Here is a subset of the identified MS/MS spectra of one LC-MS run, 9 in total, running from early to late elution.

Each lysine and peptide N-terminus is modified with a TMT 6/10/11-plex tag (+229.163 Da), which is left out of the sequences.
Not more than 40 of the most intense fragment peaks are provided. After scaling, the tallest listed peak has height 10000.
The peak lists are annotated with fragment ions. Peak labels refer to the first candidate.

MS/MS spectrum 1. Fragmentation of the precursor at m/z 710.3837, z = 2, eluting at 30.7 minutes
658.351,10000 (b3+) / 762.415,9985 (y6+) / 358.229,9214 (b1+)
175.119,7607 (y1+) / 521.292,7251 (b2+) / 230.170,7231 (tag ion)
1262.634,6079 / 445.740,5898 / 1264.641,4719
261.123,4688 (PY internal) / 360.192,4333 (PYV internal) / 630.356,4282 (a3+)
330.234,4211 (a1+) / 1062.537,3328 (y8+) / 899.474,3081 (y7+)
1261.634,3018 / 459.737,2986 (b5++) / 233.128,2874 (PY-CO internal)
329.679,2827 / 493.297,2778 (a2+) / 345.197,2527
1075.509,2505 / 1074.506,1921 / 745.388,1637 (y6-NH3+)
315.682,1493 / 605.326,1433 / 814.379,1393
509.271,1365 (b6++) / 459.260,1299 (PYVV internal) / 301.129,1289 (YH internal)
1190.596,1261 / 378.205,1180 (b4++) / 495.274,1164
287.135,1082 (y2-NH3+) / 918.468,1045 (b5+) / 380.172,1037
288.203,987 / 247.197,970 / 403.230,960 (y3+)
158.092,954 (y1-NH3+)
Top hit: QYHPYVVER (confidence 99%)
Mods: only the fixed ones
Explained intensity: 71%
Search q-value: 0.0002

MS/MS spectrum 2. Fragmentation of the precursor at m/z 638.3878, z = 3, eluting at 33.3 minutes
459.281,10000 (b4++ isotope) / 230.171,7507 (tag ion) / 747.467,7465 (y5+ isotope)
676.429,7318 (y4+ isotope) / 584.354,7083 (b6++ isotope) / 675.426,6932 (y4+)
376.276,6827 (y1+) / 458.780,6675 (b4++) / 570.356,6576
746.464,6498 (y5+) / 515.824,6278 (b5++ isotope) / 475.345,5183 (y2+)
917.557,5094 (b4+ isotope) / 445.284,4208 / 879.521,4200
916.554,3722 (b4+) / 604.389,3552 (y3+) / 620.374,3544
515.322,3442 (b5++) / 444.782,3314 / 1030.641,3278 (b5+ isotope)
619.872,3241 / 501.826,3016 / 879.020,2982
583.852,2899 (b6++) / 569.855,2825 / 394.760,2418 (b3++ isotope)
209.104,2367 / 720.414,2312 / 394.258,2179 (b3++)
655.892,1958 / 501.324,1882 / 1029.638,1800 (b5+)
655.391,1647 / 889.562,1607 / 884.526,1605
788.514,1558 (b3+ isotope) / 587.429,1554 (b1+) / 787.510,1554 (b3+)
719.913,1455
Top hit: KAEELHAAEVK selected as M+1 (confidence 90%)
Mods: only the fixed ones
Explained intensity: 69%

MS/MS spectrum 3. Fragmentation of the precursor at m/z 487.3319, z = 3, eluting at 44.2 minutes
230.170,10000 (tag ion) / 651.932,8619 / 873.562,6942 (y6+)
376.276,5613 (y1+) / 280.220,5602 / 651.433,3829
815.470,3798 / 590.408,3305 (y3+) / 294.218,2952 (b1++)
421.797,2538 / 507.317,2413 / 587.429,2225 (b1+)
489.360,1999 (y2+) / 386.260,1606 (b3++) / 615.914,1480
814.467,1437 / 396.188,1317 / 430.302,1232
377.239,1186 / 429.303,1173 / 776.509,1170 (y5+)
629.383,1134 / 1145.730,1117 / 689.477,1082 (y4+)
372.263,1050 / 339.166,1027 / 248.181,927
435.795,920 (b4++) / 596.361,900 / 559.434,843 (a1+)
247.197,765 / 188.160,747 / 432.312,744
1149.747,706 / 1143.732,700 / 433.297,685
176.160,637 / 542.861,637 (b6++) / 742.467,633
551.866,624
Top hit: KPSVTLK (confidence 90%)
Mods: only the fixed ones
Explained intensity: 46%

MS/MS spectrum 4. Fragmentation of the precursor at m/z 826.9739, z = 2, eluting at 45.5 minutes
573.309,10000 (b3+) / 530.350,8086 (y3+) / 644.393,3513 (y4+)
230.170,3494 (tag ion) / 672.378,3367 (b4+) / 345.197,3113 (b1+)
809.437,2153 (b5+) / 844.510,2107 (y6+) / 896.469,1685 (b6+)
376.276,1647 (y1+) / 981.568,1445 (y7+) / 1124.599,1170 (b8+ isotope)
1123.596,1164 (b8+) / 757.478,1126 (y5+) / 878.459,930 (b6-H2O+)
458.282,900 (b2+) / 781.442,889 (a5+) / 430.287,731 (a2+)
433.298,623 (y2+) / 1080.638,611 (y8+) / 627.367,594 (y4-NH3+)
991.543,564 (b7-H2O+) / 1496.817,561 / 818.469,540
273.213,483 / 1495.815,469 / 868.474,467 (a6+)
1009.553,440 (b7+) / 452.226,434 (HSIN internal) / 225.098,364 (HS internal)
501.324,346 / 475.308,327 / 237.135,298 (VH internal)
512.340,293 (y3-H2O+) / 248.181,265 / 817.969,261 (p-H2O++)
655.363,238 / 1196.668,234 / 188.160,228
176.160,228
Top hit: DIDVHSINPGK (confidence 99%)
Mods: only the fixed ones
Explained intensity: 93%
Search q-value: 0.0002

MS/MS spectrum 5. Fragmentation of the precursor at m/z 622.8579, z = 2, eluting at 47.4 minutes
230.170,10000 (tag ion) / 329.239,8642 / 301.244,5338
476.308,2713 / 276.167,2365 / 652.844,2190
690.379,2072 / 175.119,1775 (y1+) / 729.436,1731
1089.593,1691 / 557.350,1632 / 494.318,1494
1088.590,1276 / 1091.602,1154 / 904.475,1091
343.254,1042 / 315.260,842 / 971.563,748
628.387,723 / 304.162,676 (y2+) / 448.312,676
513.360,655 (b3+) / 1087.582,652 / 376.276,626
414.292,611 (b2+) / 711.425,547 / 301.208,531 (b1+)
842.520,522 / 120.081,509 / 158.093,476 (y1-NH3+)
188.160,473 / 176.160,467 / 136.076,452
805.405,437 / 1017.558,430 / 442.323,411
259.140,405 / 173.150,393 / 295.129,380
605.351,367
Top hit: ALVLGEEER (confidence 90%)
Mods: only the fixed ones
Explained intensity: 25%
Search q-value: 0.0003

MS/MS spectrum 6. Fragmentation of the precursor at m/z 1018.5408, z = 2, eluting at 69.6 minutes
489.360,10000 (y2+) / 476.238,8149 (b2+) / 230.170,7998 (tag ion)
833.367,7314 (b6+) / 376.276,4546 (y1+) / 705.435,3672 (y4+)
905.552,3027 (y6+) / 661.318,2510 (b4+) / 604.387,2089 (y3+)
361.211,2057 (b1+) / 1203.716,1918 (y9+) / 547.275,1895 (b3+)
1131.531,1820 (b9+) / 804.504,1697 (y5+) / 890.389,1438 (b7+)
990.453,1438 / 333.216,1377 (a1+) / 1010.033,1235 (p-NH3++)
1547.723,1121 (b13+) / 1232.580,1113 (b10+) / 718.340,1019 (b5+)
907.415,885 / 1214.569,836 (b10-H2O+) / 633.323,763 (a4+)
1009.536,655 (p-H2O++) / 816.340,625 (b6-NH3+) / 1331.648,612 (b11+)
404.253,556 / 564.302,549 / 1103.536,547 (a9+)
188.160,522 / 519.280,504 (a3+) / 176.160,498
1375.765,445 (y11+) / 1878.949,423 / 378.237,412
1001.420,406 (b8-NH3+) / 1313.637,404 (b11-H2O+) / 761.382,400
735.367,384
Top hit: MDANGDGQITVTDLK (confidence 99%)
Mods: only the fixed ones
Explained intensity: 92%
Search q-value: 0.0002

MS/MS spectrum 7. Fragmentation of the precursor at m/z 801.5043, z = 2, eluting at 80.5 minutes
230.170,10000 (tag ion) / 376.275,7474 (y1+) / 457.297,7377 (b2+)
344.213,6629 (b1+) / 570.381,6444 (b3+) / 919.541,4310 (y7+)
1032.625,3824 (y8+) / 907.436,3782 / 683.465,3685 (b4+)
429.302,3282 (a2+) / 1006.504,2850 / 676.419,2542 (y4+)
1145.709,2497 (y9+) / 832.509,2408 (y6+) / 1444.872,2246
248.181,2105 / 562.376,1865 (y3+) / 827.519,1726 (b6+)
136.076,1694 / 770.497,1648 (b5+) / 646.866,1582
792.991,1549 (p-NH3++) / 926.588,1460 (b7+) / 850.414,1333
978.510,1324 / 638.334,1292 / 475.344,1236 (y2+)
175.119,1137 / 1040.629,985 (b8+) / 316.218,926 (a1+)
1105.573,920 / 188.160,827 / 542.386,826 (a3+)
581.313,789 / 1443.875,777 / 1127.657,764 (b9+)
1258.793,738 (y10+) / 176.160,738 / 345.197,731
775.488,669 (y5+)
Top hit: NIILSGVNSVK (confidence 99%)
Mods: only the fixed ones
Explained intensity: 76%
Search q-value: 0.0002

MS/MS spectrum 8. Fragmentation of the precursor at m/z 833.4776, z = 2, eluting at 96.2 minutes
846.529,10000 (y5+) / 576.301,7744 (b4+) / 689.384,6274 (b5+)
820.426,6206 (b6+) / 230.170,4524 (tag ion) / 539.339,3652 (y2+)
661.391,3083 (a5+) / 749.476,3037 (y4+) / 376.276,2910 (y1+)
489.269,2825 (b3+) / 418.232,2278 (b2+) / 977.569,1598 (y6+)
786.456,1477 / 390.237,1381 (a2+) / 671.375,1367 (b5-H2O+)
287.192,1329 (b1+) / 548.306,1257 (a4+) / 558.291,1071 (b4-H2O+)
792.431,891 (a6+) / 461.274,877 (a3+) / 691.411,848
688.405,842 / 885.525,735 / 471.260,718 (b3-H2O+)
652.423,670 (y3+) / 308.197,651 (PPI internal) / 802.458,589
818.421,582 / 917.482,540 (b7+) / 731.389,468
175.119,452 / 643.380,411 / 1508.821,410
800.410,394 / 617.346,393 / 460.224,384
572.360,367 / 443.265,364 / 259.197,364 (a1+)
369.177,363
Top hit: GMASIMPPIYK (confidence 99%)
Mods: only the fixed ones
Explained intensity: 88%
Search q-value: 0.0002

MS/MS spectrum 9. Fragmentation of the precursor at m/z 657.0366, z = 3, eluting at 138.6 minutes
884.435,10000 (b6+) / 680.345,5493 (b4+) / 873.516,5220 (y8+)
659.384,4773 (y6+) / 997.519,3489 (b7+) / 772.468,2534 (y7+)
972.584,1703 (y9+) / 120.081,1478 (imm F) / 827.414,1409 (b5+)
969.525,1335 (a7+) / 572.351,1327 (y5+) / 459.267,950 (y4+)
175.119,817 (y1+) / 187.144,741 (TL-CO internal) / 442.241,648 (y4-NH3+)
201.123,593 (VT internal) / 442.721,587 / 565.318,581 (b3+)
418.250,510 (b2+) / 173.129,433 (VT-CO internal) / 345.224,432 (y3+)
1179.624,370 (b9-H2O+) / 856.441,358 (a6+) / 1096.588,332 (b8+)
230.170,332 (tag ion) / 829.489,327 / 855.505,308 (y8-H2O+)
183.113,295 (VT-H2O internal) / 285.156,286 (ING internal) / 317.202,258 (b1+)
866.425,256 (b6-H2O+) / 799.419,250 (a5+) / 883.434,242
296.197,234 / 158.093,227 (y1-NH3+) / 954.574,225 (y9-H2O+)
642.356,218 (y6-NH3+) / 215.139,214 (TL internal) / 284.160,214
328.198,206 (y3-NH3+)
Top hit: STFDFGLVTLSINGLR (confidence 99%)
Mods: only the fixed ones
Explained intensity: 97%
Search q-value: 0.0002

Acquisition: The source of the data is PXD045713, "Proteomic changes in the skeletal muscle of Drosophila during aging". The material is from Drosophila melanogaster. Proteins were subjected to digestion with trypsin. Tandem mass spectra were obtained on Orbitrap Fusion by means of HCD fragmentation.